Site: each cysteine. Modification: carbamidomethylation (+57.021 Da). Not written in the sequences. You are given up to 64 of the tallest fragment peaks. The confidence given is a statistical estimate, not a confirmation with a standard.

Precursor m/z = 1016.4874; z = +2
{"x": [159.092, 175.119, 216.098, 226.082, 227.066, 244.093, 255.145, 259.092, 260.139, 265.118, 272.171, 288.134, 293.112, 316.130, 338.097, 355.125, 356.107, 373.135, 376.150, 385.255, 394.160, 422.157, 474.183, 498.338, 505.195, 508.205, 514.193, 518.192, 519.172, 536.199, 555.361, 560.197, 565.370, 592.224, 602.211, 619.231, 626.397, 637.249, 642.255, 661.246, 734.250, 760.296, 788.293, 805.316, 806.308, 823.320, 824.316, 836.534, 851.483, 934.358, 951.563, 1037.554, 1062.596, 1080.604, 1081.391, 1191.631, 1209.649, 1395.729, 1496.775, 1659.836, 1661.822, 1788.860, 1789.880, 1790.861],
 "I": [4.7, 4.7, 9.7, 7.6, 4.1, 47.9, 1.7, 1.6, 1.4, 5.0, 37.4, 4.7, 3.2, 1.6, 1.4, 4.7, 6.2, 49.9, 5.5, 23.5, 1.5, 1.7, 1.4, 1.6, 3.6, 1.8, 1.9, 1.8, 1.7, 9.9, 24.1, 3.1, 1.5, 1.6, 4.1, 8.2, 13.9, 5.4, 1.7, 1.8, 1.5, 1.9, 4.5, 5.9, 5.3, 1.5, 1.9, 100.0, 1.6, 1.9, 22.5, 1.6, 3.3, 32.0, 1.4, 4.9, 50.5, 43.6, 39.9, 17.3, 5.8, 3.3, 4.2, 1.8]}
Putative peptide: NEEYTWEEDPLAGIIPR
Confidence: 99%
Modifications: none; Theoretical neutral mass: 2030.9585 Da; Error: +0.8 ppm; Explained intensity: 93%; Bond coverage: 14 of 16; Protein: Kinesin-like protein KIF11 (KIF11, P52732); Species: Homo sapiens; Measured neutral mass: 2030.960 Da
Assigned peaks: y1+ at 175.119, y2+ at 272.171, y3+ at 385.255, y4+ at 498.338, y5+ at 555.361, y6+ at 626.397, y8+ at 836.534, y9+ at 951.563, y10+ at 1080.604, y11+ at 1209.649, y12+ at 1395.729, y13+ at 1496.775, y14+ at 1659.836, y15+ at 1788.860, b2+ at 244.093, b3+ at 373.135, b4+ at 536.199, b5+ at 637.249, b6+ at 823.320, y2-NH3+ at 255.145, y10-H2O+ at 1062.596, y11-H2O+ at 1191.631, b2-H2O+ at 226.082, b2-NH3+ at 227.066, b3-H2O+ at 355.125, b3-NH3+ at 356.107, b4-H2O+ at 518.192, b4-NH3+ at 519.172, b5-H2O+ at 619.231, b6-H2O+ at 805.316, b7-H2O+ at 934.358, a2+ at 216.098, a4+ at 508.205, int. EE at 259.092, int. TW-CO at 260.139, int. YT at 265.118, int. TW at 288.134, int. EY at 293.112, int. WE at 316.130, int. EYT-H2O at 376.150, int. EYT at 394.160, int. EEY at 422.157, int. WEED at 560.197, int. PLAGII at 565.370, W immonium at 159.092

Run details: The sample was obtained from Homo sapiens. Recorded for this sample: run type: fraction series; strain: Hep3B; material: cells; health: hepatocellular carcinoma; method: Q Exactive, data-dependent LC-MS/MS; fraction: fraction 4. Peptides were fragmented with HCD.